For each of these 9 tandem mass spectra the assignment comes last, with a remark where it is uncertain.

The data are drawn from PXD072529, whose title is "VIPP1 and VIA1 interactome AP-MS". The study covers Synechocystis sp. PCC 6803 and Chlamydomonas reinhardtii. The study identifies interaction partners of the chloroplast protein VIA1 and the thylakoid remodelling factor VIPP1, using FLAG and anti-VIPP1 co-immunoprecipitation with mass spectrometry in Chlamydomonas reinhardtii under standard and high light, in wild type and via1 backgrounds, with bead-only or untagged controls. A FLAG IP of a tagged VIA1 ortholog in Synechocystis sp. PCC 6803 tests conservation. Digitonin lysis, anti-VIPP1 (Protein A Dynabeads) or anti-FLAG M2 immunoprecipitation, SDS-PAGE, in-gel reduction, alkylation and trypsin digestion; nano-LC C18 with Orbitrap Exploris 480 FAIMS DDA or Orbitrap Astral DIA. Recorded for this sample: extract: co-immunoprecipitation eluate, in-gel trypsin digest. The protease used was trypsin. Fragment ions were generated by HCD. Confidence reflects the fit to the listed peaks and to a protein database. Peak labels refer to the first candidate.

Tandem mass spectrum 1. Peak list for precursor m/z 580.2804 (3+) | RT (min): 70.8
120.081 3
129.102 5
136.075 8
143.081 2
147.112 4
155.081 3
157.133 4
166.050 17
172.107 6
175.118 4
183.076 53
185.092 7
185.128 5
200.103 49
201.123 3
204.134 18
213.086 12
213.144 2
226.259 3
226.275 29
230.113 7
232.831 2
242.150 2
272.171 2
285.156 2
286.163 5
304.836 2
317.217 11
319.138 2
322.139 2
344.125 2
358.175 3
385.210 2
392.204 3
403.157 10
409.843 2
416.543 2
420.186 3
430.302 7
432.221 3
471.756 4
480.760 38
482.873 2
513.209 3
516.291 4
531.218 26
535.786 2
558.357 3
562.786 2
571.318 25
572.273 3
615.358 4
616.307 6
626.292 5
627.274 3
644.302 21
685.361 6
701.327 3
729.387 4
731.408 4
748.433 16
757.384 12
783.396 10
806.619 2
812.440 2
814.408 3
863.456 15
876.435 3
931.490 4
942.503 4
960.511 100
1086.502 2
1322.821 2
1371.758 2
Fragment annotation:
y1+ 175.118
y5+ 571.318
y5++ 286.163
y7+ 783.396
y7++ 392.204
b2+ 143.081
b4+ 385.210
Imm-Y 136.075
Possible sequences:
- AALESYGYTPDPEVAR - 90%
Modifications: none
Theoretical neutral mass: 1737.8210 Da
Intensity explained: 9%
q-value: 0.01

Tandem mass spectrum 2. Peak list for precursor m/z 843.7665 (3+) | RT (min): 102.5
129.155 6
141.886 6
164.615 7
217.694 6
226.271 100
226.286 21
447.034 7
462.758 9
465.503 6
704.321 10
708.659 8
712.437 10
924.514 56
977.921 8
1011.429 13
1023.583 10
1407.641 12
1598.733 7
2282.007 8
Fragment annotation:
y6+ 712.437
y8+ 924.514
y8++ 462.758
y9+ 1023.583
b10+ 1011.429
b14+ 1407.641
b14++ 704.321
Possible sequences:
- DSTGLHVGEDPLEGVVPDEVPLVR - 60%

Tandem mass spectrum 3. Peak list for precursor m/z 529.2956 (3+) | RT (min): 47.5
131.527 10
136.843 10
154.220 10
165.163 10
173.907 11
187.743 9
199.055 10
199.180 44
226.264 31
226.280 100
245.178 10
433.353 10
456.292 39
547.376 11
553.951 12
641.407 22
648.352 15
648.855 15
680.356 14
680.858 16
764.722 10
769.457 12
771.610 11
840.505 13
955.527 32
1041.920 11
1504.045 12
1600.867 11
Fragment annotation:
y4+ 456.292
y6+ 641.407
y7+ 769.457
y8+ 840.505
y9+ 955.527
y13++ 680.356
y13-CH4SO++ 648.352
a2+ 199.180
y13-CH4SO++ iso1 648.855
y13++ iso1 680.858
Possible sequences:
- IIGM[Oxidation]SIDAQGKPALR - 90%
Modifications: oxidation on M4
Theoretical neutral mass: 1584.8658 Da
Intensity explained: 43%
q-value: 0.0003
Organism: Chlamydomonas reinhardtii

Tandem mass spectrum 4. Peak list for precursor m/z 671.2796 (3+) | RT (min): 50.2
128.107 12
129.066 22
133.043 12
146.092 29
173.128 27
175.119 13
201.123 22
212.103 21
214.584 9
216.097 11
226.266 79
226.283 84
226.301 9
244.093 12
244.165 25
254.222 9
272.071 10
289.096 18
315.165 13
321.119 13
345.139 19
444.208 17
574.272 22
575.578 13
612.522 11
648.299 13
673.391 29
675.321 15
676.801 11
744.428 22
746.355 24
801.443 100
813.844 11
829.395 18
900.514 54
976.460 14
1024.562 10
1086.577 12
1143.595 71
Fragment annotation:
y1+ 175.119
y4+ 574.272
y5+ 675.321
y6+ 746.355
y11++ 648.299
y12++ 676.801
y14++ 813.844
b2+ 289.096
y7-CH4SO+ 829.395
y8-CH4SO+ 976.460
b2-NH3+ 272.071
Imm-C(cam) 133.043
Possible sequences:
- QC[Carbamidomethyl]PNC[Carbamidomethyl]GPGTFM[Oxidation]ATHFDR - 90%
Modifications: carbamidomethylation on C2, carbamidomethylation on C5 and oxidation on M11
Theoretical neutral mass: 2010.8135 Da
Intensity explained: 19%
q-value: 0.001
Organism: Chlamydomonas reinhardtii

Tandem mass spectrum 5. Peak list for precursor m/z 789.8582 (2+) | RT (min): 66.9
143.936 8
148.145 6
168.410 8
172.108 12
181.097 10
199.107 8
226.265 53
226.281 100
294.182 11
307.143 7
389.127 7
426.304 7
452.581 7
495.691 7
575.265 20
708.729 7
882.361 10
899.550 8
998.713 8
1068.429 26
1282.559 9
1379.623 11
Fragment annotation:
y5+ 575.265
y7+ 882.361
y9+ 1068.429
y11+ 1282.559
y12+ 1379.623
a2+ 172.108
Possible sequences:
- QAPTIADC[Carbamidomethyl]FPDSEK - 90%
Modifications: carbamidomethylation on C8
Theoretical neutral mass: 1577.7032 Da
Intensity explained: 25%
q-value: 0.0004
Organism: Chlamydomonas reinhardtii

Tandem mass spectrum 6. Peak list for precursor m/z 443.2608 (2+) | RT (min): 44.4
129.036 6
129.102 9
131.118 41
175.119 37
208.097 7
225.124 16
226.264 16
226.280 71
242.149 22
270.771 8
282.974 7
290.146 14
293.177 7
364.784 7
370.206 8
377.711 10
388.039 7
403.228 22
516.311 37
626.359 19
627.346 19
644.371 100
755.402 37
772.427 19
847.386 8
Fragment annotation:
y1+ 175.119
y2+ 290.146
y3+ 403.228
y4+ 516.311
y5+ 644.371
y6+ 772.427
b2+ 242.149
b3+ 370.206
y5-H2O+ 626.359
y5-NH3+ 627.346
y6-NH3+ 755.402
y6-H2O++ 377.711
b2-NH3+ 225.124
Possible sequences:
- LQQLLDR - 99%
Modifications: none
Theoretical neutral mass: 884.5080 Da
Intensity explained: 65%
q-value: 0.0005

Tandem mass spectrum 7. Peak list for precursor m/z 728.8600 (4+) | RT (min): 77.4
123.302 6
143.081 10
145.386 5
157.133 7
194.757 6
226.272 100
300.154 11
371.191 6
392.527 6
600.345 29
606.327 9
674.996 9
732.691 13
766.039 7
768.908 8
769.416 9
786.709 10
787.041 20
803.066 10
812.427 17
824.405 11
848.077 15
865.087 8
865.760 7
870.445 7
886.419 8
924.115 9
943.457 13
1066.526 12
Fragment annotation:
y6+ 600.345
y8+ 812.427
y12++ 606.327
y15++ 768.908
y18++ 943.457
y19+++ 674.996
y22+++ 786.709
y23+++ 824.405
y24+++ 848.077
y25+++ 886.419
y26+++ 924.115
b2+ 143.081
b4+ 371.191
internal ALD 300.154
y15++ iso1 769.416
y22+++ iso1 787.041
Possible sequences:
- AALDALYTAHM[Oxidation]DSPLDAATRPDPAAVSR - 90%
Modifications: oxidation on M11
Theoretical neutral mass: 2911.4134 Da
Intensity explained: 50%
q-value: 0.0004
Organism: Chlamydomonas reinhardtii

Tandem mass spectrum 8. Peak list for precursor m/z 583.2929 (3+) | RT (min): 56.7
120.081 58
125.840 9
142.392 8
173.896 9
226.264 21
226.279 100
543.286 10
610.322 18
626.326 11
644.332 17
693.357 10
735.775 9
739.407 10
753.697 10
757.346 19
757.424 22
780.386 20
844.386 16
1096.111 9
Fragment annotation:
y6+ 610.322
y7+ 757.346
y8+ 844.386
b5+ 543.286
b6+ 644.332
b7+ 757.424
y7-CH4SO+ 693.357
y8-CH4SO+ 780.386
b6-H2O+ 626.326
b7-H2O+ 739.407
Imm-F 120.081
Possible sequences:
- KTQNATIFSM[Oxidation]GTSAFK - 90%
Modifications: oxidation on M10
Theoretical neutral mass: 1746.8611 Da
Intensity explained: 55%
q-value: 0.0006
Organism: Chlamydomonas reinhardtii

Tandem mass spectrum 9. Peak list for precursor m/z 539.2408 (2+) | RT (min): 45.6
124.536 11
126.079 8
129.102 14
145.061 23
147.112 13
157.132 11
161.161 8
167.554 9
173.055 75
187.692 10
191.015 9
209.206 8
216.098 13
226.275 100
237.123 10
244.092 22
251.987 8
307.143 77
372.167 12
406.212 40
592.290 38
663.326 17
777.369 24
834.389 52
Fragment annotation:
y1+ 147.112
y2+ 307.143
y3+ 406.212
y4+ 592.290
y5+ 663.326
y6+ 777.369
y7+ 834.389
b2+ 173.055
b3+ 244.092
y1-H2O+ 129.102
a2+ 145.061
a3+ 216.098
internal NAW 372.167
Possible sequences:
- DGAGNAWVC[Carbamidomethyl]K - 99%
Modifications: carbamidomethylation on C9
Theoretical neutral mass: 1076.4709 Da
Intensity explained: 69%
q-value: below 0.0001
Organism: Chlamydomonas reinhardtii